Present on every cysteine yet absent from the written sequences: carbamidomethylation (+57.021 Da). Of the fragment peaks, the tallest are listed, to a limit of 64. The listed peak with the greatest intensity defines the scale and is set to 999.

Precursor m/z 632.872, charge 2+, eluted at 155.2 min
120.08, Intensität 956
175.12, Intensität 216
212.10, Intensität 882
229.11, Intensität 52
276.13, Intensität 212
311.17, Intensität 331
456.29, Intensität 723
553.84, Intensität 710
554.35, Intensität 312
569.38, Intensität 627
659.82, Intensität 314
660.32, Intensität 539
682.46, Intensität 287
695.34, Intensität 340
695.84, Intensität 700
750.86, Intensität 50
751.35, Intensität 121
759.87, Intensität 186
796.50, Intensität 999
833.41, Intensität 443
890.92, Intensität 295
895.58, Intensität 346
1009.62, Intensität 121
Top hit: ASPNVNILPALR
P(correct): 99%
PTMs: none
Formula: C56H97N17O16
Bonds covered: 8 of 11
Taxon: Pseudomonas putida
Identified fragments: 175.12 [y1 +R] | 456.29 [y4 +PAL] | 569.38 [y5 +L] | 682.46 [y6 +I] | 796.50 [y7 +N] | 895.58 [y8 +V] | 1009.62 [y9 +N] | 553.84 [y10^2 +P] | 212.10 [internal-PN] | 311.17 [internal-PNV]

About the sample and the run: Organism of origin: Pseudomonas putida KT2440. The sample: strain: PaW85 (KT2440 isogenic); material: whole cells; genotype: truA deletion; medium: M9 glucose + casamino acids; time: mid-log phase. Proteins were proteolysed with trypsin. Source instrument: LTQ Orbitrap XL.